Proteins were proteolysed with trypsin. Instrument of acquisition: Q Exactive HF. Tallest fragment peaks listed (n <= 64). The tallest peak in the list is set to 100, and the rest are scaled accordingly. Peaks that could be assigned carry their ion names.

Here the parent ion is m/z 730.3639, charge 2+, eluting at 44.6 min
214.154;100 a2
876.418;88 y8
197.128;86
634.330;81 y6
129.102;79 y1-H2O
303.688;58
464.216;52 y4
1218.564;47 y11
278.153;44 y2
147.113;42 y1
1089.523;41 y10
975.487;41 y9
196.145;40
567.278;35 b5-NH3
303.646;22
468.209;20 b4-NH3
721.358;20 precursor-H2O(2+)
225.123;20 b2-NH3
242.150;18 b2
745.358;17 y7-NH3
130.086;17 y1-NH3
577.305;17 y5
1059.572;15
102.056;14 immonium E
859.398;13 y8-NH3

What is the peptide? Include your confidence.
QLENVNQGLGEMK
Est. probability: 0.99

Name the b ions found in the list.
b2.

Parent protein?
DNA recombination protein RmuC (rmuC, A0AAX1K0M4), residues 148 to 160.

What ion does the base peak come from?
The ion at m/z 214.154 is a2, corresponding to the first 2 residues (QL), charge 1+, minus CO.

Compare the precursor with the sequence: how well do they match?
The error is -0.3 ppm relative to the theoretical m/z of 730.3641.